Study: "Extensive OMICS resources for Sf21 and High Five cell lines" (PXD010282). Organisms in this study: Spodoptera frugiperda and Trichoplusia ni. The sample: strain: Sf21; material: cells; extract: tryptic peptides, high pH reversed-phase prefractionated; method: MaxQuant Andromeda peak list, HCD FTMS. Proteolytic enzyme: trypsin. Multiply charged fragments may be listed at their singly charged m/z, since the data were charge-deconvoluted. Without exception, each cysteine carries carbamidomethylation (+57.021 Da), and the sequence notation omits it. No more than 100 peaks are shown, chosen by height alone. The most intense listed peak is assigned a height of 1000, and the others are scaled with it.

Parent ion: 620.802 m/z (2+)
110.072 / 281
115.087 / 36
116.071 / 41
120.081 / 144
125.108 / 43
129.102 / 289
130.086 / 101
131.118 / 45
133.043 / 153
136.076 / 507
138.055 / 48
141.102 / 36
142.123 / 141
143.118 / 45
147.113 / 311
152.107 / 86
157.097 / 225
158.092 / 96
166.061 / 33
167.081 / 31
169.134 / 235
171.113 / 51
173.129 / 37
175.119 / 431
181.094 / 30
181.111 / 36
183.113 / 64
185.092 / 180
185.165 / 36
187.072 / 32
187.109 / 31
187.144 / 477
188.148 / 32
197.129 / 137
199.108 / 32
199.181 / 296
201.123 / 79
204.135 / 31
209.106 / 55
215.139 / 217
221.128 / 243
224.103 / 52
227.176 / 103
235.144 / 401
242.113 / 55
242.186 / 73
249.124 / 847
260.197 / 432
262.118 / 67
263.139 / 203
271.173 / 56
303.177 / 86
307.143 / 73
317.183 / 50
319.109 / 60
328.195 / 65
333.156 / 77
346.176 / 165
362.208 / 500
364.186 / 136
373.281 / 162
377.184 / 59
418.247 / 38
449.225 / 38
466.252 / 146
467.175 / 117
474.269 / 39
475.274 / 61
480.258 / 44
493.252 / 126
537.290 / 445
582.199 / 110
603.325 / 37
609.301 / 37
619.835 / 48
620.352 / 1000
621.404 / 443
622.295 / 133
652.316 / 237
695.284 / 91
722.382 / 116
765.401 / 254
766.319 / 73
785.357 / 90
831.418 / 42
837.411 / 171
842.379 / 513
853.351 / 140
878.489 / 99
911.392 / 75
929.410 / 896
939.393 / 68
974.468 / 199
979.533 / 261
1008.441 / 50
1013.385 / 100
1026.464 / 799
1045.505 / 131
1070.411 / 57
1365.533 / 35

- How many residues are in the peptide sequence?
  11 residues in total.

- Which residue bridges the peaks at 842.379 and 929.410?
  The gap comes to 87.031. The residue that fits is serine (S), residue mass 87.032.

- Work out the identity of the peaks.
  y1	175.119
y3	303.177
y4	493.252
y6	785.357
y7	842.379
y8	929.410
y9	1026.464
b2	215.139
y1-NH3	158.092
y8-H2O	911.392
b2-H2O	197.129
a2	187.144
int PSG-H2O	224.103
int PSG	242.113
imm(Y)	136.076
a2 13C	188.148

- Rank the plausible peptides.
  LTPSGYEW(+3.99)GAR
Conf.: good
Other contenders: none found